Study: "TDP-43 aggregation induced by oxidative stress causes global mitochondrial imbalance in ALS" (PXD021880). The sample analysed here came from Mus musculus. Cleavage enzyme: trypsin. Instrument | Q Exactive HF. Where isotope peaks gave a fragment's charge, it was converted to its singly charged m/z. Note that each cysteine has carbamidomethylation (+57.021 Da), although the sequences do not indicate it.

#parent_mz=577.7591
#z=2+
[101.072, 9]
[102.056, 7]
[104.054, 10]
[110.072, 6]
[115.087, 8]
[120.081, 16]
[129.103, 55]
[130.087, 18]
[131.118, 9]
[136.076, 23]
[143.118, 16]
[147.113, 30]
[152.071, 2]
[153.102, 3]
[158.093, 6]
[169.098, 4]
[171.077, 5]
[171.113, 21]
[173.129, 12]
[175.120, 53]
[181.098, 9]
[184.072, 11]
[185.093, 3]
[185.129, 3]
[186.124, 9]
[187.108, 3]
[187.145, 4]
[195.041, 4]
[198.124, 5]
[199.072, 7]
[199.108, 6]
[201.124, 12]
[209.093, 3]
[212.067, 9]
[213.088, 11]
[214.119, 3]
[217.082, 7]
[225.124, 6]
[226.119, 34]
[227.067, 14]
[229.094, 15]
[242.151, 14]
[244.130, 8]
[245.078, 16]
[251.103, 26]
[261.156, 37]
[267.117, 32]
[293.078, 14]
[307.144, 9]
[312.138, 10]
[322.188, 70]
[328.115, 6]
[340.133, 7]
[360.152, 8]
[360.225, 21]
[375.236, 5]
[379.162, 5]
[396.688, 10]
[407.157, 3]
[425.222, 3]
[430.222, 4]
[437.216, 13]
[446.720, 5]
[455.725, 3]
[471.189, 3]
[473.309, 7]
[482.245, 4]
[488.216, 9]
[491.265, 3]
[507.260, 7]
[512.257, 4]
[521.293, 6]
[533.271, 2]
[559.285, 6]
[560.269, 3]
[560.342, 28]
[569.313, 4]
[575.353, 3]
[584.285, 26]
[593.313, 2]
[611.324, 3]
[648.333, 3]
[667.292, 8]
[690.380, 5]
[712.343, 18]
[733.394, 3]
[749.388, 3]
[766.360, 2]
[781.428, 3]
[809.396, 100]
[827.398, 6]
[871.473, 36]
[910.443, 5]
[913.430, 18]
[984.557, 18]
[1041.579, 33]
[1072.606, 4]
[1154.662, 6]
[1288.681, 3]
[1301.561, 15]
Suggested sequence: EDTPQFDFR (confident, 99%)
Matched intensity: 32%; Backbone bonds with an ion: 7 of 8; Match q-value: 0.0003; Organism: Mus musculus; Order not fixed by the main ion series: E1-D2
Annotation:
* 809.396 = y6+
* 322.188 = y2+
* 175.120 = y1+
* 584.285 = y4+
* 712.343 = y5+
* 245.078 = b2+
* 120.081 = imm F
* 227.067 = b2-H2O+
* 437.216 = y3+
* 396.688 = y6-NH3++
* 101.072 = imm Q
* 488.216 = internal PQFD
* 102.056 = a1+
* 217.082 = a2+
* 328.115 = b3-H2O+
* 158.093 = y1-NH3+
* 446.720 = y7-H2O++
* 910.443 = y7+
* 455.725 = y7++